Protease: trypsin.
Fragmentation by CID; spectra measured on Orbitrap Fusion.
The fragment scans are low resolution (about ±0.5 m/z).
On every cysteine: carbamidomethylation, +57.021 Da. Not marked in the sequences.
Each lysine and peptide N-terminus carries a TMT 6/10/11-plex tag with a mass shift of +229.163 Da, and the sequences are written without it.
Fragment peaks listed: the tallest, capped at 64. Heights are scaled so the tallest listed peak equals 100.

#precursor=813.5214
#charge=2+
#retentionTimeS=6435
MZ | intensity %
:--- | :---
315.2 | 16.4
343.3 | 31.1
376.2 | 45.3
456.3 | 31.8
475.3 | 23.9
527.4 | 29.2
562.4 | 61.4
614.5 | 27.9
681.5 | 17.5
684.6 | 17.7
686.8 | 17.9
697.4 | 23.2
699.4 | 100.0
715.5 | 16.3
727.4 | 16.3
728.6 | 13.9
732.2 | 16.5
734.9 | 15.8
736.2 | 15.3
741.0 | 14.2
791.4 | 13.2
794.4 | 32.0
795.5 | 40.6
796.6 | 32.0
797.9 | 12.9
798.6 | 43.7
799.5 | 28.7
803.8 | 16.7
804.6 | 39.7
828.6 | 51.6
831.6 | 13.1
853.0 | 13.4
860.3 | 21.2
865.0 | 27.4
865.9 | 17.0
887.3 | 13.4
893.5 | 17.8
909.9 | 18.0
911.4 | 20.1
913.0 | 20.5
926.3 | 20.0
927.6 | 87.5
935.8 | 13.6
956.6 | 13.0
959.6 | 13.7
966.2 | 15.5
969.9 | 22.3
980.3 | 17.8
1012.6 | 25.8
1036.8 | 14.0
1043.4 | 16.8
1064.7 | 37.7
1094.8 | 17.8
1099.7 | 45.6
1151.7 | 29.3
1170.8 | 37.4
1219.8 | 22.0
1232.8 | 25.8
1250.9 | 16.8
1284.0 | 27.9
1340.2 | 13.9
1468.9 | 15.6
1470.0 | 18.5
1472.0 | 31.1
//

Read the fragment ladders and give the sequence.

Precursor m/z 813.5214 at 2+ works out to 1625.028 Da neutral mass.

With water plus a proton (19.018) as the starting point, the y ladder from the C-terminus reads:
y1 376.2: +357.2 = K(+229.16)
y2 475.3: +99.1 = V
y3 562.4: +87.1 = S
y4 699.4: +137.0 = H
y5 798.6: +99.2 = V
y7 1012.6: +214.0 = a gap, perhaps D + V, or L/I + T
y8 1099.7: +87.1 = S
y9 1170.8: +71.1 = A
MH+ - last y ion: 455.2 = a gap, perhaps E + P, or L/I + L/I, after taking off the terminal +229.16

Here is the b series, read from the N-terminus and starting from a proton (1.007):
b1 343.3: +342.3 = L/I with the terminal +229.16
b3 527.4: +184.1 = a gap, perhaps A + L/I, or P + S
b4 614.5: +87.1 = S
b5 715.5: +101.0 = T
b6 828.6: +113.1 = L/I
b7 927.6: +99.0 = V
b8 1064.7: +137.1 = H
b9 1151.7: +87.0 = S
b10 1250.9: +99.2 = V
From the end of the b ladder to the whole peptide (MH+, less water): 357.1 = K(+229.16)

From b 343.3, y 1170.8 and the neutral mass: 112.9 = L/I

The peptide in the match is LLASTLVHSVK, at 1625.028 Da by calculation. Note that the steps do not separate L from I.

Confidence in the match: 0.99
Explained peaks: 315.2 is a_1 | 343.3 is b_1 | 376.2 is y_1 | 456.3 is b_2 or y_6++ | 475.3 is y_2 | 527.4 is b_3 | 562.4 is y_3 | 614.5 is b_4 | 681.5 is y_4-H2O | 699.4 is y_4 | 715.5 is b_5 | 798.6 is y_5 | 799.5 is y_5 iso1 | 804.6 is p-H2O++ | 828.6 is b_6 | 927.6 is b_7 | 1012.6 is y_7 | 1064.7 is b_8 | 1099.7 is y_8 | 1151.7 is b_9 | 1170.8 is y_9 | 1232.8 is b_10-H2O | 1250.9 is b_10